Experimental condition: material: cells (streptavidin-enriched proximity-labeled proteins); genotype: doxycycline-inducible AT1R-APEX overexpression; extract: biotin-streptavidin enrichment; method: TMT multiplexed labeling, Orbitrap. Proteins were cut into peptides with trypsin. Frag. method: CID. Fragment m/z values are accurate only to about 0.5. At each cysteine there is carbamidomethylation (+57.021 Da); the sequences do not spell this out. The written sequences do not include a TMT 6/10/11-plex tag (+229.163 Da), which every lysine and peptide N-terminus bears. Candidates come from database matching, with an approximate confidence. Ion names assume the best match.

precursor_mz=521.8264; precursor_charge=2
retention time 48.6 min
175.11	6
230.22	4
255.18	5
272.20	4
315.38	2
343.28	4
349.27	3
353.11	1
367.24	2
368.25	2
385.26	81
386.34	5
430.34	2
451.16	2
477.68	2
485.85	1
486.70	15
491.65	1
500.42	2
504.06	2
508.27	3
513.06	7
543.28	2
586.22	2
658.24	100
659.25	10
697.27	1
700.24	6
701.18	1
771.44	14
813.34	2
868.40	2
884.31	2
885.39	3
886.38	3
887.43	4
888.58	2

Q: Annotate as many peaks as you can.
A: y1 at 175.11; y2 at 272.20; y3 at 385.26; y4 at 500.42; b1 at 343.28; b4 at 658.24; b5 at 771.44; y2-NH3 at 255.18; y3-H2O at 367.24; a1 at 315.38; y3 iso1 at 386.34; b4 iso1 at 659.25

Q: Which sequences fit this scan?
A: ISLDLPR (98%)